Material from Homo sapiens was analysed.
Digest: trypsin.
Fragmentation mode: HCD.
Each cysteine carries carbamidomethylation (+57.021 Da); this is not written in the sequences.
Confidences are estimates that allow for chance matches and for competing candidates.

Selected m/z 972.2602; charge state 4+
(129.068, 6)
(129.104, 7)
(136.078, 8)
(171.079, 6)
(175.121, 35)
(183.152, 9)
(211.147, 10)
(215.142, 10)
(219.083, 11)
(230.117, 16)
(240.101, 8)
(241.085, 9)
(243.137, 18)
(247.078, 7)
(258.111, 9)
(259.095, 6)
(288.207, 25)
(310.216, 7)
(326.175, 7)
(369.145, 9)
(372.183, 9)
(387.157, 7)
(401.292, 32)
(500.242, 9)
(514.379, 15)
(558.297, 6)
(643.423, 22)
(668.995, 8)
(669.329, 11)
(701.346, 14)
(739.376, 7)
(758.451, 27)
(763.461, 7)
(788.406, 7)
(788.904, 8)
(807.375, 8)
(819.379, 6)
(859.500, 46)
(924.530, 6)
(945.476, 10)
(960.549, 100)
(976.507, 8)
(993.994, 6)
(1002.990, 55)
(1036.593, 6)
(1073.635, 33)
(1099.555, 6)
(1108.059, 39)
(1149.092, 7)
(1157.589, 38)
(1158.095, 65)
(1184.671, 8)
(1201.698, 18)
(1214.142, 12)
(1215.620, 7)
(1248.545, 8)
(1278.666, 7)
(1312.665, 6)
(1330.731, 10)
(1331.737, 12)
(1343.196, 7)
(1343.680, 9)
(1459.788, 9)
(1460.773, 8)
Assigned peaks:
175.12,y_1 +R
288.21,y_2 +I
401.29,y_3 +L
514.38,y_4 +I
643.42,y_5 +E
758.45,y_6 +D
859.50,y_7 +T
960.55,y_8 +T
1073.64,y_9 +L
1201.70,y_10 +Q
1330.73,y_11 +E
1459.79,y_12 +E
230.12,b_2 +TQ
558.30,b_5 +SQL
1460.77,b_13
788.41,b_14++ +D
945.48,b_16++ +WQ
1002.99,b_17++ +D
669.00,b_17+++
701.35,b_18+++ +P
1108.06,b_19++ +L
1157.59,b_20++ +V
1214.14,b_21++ +L
1278.67,b_22++ +E
1184.67,y_10-NH3
1099.56,b_19-NH3++
183.15,int. PL-CO
211.15,int. PL
215.14,int. LT
240.10,int. EQ-H2O
241.09,int. EE-H2O
243.14,int. LE
258.11,int. EQ
259.10,int. EE
310.22,int. PLV
326.18,int. DPL
369.15,int. EEQ-H2O
372.18,int. LEE
387.16,int. EEQ
500.24,int. LEEQ
669.33,b_17+++ isotope
788.90,b_14++ isotope
1158.10,b_20++ isotope
1331.74,y_11 isotope
Sequence: TQSQLAKSSRPEFDWQDPLVLEEQLTTDEILIR
How sure: 0.99
Modified residues: none | Calculated monoisotopic mass: 3884.9796 Da | Precursor error: +8.2 ppm | Protein: Glutaryl-CoA dehydrogenase, mitochondrial (GCDH, Q92947) | Protein positions: 36-68 | Organism: Homo sapiens